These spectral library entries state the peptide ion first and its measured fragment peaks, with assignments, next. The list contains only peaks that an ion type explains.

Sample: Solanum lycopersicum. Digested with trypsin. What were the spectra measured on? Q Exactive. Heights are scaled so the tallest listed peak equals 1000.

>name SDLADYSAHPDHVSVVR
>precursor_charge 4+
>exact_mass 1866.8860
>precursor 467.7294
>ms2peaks
picco 110.072 int. 525 <H immonium>
picco 131.081 int. 114 <int SA-CO>
picco 136.076 int. 1000 <Y immonium>
picco 141.066 int. 104 <int SA-H2O>
picco 157.134 int. 218 <int LA-CO>
picco 159.077 int. 93 <int SA>
picco 175.072 int. 232 <a2>
picco 175.119 int. 247 <y1>
picco 181.109 int. 36 <int AH-CO>
picco 185.128 int. 93 <int LA>
picco 187.071 int. 70 <int AD>
picco 201.124 int. 257 <int DL-CO>
picco 203.066 int. 242 <b2>
picco 209.103 int. 115 <int AH>
picco 229.119 int. 77 <int DL>
picco 235.119 int. 71 <int HP>
picco 251.102 int. 174 <int YS>
picco 278.126 int. 71 <int SAH-H2O>
picco 296.134 int. 124 <int SAH>
picco 300.155 int. 33 <int DLA>
picco 350.145 int. 44 <int HPD>
picco 454.751 int. 173 <y8++>
picco 460.290 int. 276 <y4>
picco 514.278 int. 77 <y9-H2O++>
picco 523.282 int. 116 <y9++>
picco 558.803 int. 35 <y10++>
picco 559.359 int. 115 <y5>
picco 602.316 int. 197 <y11++>
picco 683.846 int. 236 <y12++>
picco 696.415 int. 258 <y6>
picco 741.356 int. 144 <y13++>
picco 776.882 int. 100 <y14++>
picco 811.444 int. 103 <y7>
picco 908.495 int. 947 <y8>
picco 1045.553 int. 39 <y9>
Estimated confidence: confident